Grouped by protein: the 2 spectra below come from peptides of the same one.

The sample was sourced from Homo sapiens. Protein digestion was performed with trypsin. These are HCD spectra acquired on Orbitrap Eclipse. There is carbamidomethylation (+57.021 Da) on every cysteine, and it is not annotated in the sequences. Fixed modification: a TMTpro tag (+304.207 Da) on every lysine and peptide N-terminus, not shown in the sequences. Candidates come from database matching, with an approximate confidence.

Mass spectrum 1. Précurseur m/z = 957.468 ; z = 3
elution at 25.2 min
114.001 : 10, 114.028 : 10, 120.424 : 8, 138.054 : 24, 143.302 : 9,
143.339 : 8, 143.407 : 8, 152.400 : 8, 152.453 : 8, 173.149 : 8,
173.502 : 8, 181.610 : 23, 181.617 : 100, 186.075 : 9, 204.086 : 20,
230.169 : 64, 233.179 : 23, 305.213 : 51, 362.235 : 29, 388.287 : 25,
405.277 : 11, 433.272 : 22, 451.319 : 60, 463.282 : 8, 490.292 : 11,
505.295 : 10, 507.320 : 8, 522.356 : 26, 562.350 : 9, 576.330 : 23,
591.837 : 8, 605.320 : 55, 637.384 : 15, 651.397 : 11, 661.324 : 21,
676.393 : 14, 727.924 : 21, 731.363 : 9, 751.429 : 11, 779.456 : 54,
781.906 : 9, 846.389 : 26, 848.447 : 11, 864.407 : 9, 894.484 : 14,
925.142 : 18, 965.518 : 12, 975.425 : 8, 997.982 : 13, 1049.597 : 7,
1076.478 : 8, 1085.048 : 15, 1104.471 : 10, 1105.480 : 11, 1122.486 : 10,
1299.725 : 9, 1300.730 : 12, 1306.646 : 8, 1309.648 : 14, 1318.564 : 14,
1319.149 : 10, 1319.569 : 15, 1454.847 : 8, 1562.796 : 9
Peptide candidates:
* GAGDGS(ph)DEEVDGKADGAEAK | very strong, 99%
Ions assigned: 451.32 [y1] | 522.36 [y2] | 651.40 [y3] | 779.46 [y5] | 894.48 [y6] | 965.52 [y7] | 1454.85 [y9] | 727.92 [y9²⁺] | 362.24 [b1] | 433.27 [b2] | 490.29 [b3] | 605.32 [b4] | 731.36 [b6-H3PO4] | 846.39 [b7-H3PO4] | 975.43 [b8-H3PO4] | 1104.47 [b9-H3PO4] | 1318.56 [b11-H3PO4] | 405.28 [a2] | 676.39 [internal-DGKA] | 305.21 [tag ion] | 1105.48 [b9-H3PO4+i] | 1319.57 [b11-H3PO4+i]

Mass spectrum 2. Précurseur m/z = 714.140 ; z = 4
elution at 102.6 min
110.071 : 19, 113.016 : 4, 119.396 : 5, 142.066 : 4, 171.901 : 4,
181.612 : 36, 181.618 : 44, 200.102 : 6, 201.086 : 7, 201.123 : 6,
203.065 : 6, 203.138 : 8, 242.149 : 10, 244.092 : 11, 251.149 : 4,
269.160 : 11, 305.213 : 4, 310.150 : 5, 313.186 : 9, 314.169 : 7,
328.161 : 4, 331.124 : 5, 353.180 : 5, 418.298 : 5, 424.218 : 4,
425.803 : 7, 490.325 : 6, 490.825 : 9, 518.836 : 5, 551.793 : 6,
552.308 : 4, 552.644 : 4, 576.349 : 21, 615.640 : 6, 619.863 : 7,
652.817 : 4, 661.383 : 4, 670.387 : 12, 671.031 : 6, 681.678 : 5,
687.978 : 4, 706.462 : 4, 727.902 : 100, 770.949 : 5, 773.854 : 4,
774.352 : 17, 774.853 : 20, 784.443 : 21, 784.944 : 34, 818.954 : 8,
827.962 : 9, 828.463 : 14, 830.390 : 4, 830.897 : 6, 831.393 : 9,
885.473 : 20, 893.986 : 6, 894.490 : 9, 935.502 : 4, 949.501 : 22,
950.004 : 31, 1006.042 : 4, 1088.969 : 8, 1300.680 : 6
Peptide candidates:
* KLEGDSTDLSDQIAELQAQIA | very strong, 99%
Ions assigned: 203.14 [y2] | 425.80 [b2²⁺] | 490.33 [b3²⁺] | 518.84 [b4²⁺] | 576.35 [b5²⁺] | 619.86 [b6²⁺] | 670.39 [b7²⁺] | 727.90 [b8²⁺] | 784.44 [b9²⁺] | 827.96 [b10²⁺] | 885.47 [b11²⁺] | 949.50 [b12²⁺] | 1006.04 [b13²⁺] | 313.19 [y3-H2O] | 314.17 [y3-NH3] | 661.38 [b7-H2O²⁺] | 818.95 [b10-H2O²⁺] | 328.16 [internal-QAQ] | 331.12 [internal-SDQ] | 305.21 [tag ion] | 784.94 [b9²⁺+i] | 828.46 [b10²⁺+i] | 950.00 [b12²⁺+i]

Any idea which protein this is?
Myosin-9 (MYH9, P35579).